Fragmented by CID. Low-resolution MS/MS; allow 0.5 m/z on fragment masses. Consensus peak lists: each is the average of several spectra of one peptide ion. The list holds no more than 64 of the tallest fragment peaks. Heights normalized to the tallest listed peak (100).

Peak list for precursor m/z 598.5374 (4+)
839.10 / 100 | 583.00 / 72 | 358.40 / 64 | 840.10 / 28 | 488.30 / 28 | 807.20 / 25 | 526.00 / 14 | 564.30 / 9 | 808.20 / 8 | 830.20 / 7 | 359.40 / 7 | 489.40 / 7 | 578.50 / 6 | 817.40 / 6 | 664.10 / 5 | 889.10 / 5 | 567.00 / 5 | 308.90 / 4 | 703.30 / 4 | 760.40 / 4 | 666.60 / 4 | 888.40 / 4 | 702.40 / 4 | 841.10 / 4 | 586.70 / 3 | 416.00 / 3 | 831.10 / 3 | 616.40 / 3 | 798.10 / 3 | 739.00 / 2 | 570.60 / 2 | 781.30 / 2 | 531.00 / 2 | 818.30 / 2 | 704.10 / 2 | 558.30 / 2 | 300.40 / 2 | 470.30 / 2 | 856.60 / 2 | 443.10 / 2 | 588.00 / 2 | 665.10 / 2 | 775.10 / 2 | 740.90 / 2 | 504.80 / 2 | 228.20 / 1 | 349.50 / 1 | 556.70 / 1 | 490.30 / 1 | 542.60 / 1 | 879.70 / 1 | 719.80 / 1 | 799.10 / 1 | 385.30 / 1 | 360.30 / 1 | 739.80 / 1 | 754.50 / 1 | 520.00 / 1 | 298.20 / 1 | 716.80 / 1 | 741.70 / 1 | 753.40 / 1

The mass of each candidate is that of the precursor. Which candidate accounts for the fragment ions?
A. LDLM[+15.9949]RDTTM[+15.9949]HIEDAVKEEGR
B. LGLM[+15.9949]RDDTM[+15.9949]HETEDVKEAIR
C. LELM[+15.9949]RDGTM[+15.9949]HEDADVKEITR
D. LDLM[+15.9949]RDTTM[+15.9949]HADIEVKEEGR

B, sequence LGLM[+15.9949]RDDTM[+15.9949]HETEDVKEAIR.

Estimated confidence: 99%
Ions assigned: 839.10 is b14++; 358.40 is y6++; 488.30 is y4+; 526.00 is y13+++; 564.30 is y14+++; 489.40 is y4+ iso1; 817.40 is b7+; 664.10 is y11++; 888.40 is b15++; 702.40 is b6+; 616.40 is y5+; 781.30 is b13++; 818.30 is b7+ iso1; 470.30 is y4-H2O+